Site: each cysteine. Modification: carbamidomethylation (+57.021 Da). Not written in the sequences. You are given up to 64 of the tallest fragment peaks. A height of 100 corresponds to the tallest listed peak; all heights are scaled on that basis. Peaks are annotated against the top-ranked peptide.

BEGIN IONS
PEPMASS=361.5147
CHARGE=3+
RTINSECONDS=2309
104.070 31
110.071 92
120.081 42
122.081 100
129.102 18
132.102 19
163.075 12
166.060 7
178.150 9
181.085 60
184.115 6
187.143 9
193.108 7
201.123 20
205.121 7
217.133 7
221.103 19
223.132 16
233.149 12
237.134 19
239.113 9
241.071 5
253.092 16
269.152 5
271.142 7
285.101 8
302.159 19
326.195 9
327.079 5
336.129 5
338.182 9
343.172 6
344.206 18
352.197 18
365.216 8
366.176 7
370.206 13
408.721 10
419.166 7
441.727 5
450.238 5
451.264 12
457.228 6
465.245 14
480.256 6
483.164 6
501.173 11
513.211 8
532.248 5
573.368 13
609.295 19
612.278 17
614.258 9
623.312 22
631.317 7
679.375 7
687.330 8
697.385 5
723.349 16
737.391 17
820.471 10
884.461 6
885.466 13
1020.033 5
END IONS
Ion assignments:
132.10	y1
233.15	y2
370.21	y3
697.39	y6
501.17	b4
614.26	b5
352.20	y3-18
451.26	y4-18
679.38	y6-18
408.72	y7-18^2
483.16	b4-18
338.18	internal-VHT
366.18	internal-HDL
465.25	internal-HDLV
513.21	internal-M[Oxidation]HDL
110.07	immonium H
Peptide call: TM[Oxidation]HDLVHTI [0.99]
Modified residues: oxidation on M2
Formula: C46H75N13O15S
Calculated mass: 1081.5226 Da
Error: -0.3 ppm
Share of listed intensity explained: 27%
Backbone bonds with an ion: 6 of 8
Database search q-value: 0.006
Source protein: Serologically defined colon cancer antigen 8 (SDCCAG8, Q86SQ7)
Residues: 114-122
Residues whose order the peaks leave open: T1-H3
Probably mixed in: VPFKESRAF, 3+, precursor 360.87. Ions: y4 480.26, y5 609.30, y6 737.39, y7 884.46

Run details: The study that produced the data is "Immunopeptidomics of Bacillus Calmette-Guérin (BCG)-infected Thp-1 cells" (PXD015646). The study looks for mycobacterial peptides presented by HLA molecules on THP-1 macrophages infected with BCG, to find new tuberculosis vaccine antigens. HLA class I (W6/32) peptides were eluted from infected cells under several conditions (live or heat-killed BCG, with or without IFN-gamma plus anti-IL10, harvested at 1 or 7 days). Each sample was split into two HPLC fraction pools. The sample: organism: Homo sapiens infected with Mycobacterium bovis BCG; strain: THP-1; material: macrophage-like cells (PMA-differentiated); treatment: infection with BCG-GFP; extract: HLA class I-bound peptides (W6/32 immunoprecipitation); fraction: pooled odd HPLC fractions. Digestion: none; peptides measured without protease treatment. Data were collected on Orbitrap Fusion Lumos.